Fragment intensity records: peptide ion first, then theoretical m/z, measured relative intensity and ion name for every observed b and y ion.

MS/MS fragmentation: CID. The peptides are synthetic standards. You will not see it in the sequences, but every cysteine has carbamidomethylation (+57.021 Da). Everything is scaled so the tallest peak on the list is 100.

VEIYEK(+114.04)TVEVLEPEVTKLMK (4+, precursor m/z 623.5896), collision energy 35
- 755.080 -- 100 <y(18)^3+>
- 708.394 -- 31 <y(12)^2+>
- 709.382 -- 28 <b(11)^2+>
- 594.339 -- 24 <y(10)^2+>
- 717.385 -- 23 <y(17)^3+>
- 643.873 -- 18 <y(11)^2+>
- 822.430 -- 17 <b(13)^2+>
- 603.306 -- 11 <b(9)^2+>
- 473.276 -- 10 <y(8)^2+>
- 757.929 -- 9 <y(13)^2+>
- 229.118 -- 8 <b(2)>
- 798.094 -- 6 <y(19)^3+>
- 538.785 -- 5 <b(8)^2+>
- 663.031 -- 5 <y(16)^3+>
- 808.452 -- 5 <y(14)^2+>
- 945.544 -- 5 <y(8)>
- 537.797 -- 4 <y(9)^2+>
- 539.304 -- 4 <y(14)^3+>
- 342.202 -- 3 <b(3)>
- 505.266 -- 3 <b(4)>
- 505.621 -- 3 <y(13)^3+>
- 634.308 -- 3 <b(5)>
- 652.840 -- 3 <b(10)^2+>
- 773.904 -- 3 <b(12)^2+>
- 429.584 -- 2 <y(11)^3+>
- 489.251 -- 2 <b(7)^2+>
- 701.040 -- 2 <b(17)^3+>
- 719.448 -- 2 <y(6)>
- 738.735 -- 2 <b(18)^3+>
- 782.415 -- 2 <b(19)^3+>
- 848.491 -- 2 <y(7)>
- 977.494 -- 2 <b(7)>
- 994.043 -- 2 <y(16)^2+>
- 1076.562 -- 2 <b(8)>
- 424.749 -- 1 <y(7)^2+>
- 438.727 -- 1 <b(6)^2+>
- 472.599 -- 1 <y(12)^3+>
- 519.332 -- 1 <y(4)>
- 876.446 -- 1 <b(6)>
- 936.485 -- 1 <b(15)^2+>
- 1075.574 -- 1 <y(17)^2+>

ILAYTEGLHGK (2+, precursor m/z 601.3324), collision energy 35
- 975.489 -- 100 <y(9)>
- 488.248 -- 79 <y(9)^2+>
- 741.389 -- 53 <y(7)>
- 904.452 -- 48 <y(8)>
- 544.790 -- 30 <y(10)^2+>
- 227.175 -- 23 <b(2)>
- 640.341 -- 18 <y(6)>
- 511.299 -- 17 <y(5)>
- 298.213 -- 15 <b(3)>
- 998.531 -- 15 <b(9)>
- 341.193 -- 8 <y(3)>
- 452.730 -- 6 <y(8)^2+>
- 204.134 -- 5 <y(2)>
- 461.276 -- 4 <b(4)>
- 1088.573 -- 4 <y(10)>
- 454.277 -- 3 <y(4)>
- 691.366 -- 3 <b(6)>
- 861.472 -- 3 <b(8)>
- 371.198 -- 2 <y(7)^2+>
- 562.324 -- 2 <b(5)>
- 748.388 -- 2 <b(7)>
- 1055.552 -- 2 <b(10)>

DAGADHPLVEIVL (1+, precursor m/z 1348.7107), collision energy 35
- 1217.616 -- 100 <b(12)>
- 1118.548 -- 87 <b(11)>
- 1005.464 -- 55 <b(10)>
- 876.421 -- 37 <b(9)>
- 1233.684 -- 22 <y(12)>
- 567.216 -- 14 <b(6)>
- 777.353 -- 12 <b(8)>
- 782.502 -- 9 <y(7)>
- 919.561 -- 7 <y(8)>
- 1162.647 -- 5 <y(11)>
- 664.269 -- 2 <b(7)>
- 1034.588 -- 1 <y(9)>

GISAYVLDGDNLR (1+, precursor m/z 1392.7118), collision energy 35
- 574.294 -- 100 <y(5)>
- 402.246 -- 14 <y(3)>
- 1135.574 -- 4 <y(10)>
- 689.321 -- 3 <y(6)>
- 901.474 -- 3 <y(8)>
- 1064.537 -- 3 <y(9)>
- 1218.600 -- 3 <b(12)>
- 1222.606 -- 3 <y(11)>
- 591.314 -- 2 <b(6)>
- 802.405 -- 2 <y(7)>
- 1105.516 -- 1 <b(11)>

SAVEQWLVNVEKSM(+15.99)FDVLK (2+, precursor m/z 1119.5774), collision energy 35
- 1325.677 -- 100 <y(11)>
- 855.428 -- 75 <y(7)>
- 913.478 -- 75 <b(8)>
- 983.523 -- 75 <y(8)>
- 1424.745 -- 75 <y(12)>
- 701.325 -- 50 <b(6)>
- 814.409 -- 50 <b(7)>
- 991.009 -- 50 <y(16)^2+>
- 1537.829 -- 50 <y(13)>
- 768.396 -- 25 <y(6)>
- 1076.061 -- 25 <y(18)^2+>
- 1211.634 -- 25 <y(10)>